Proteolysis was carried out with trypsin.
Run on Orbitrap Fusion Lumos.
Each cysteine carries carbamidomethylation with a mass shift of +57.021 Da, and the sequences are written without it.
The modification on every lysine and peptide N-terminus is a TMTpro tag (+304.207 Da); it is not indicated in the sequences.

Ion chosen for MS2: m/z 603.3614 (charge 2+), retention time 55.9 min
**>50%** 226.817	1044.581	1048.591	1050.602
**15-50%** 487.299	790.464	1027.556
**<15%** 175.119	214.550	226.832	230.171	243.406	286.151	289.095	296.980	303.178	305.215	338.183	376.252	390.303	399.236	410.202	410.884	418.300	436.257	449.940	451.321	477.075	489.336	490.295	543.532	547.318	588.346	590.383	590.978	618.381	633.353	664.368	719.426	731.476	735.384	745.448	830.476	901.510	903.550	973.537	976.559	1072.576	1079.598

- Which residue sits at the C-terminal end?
  The residue is arginine (R).

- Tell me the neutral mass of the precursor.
  1204.708 Da, from (m/z − 1.00728) × 2.

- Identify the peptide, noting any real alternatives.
  ALTEAIGAR
Conf.: 99%

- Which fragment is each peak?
  y_1 at 175.119, y_3-NH3 at 286.151, y_3 at 303.178, whole tag at 305.215, b_1 at 376.252, y_4-NH3 at 399.236, y_5 at 487.299, b_2 at 489.336, b_3 at 590.383, b_4 at 719.426, b_5 at 790.464, y_8 at 830.476, b_6 at 903.550

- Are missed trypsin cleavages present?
  It has none.

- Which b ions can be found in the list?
  b1, b2, b3, b4, b5 and b6.

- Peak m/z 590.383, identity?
  The peak at m/z 590.383 is b_3: the first 3 residues (ALT), charge 1+.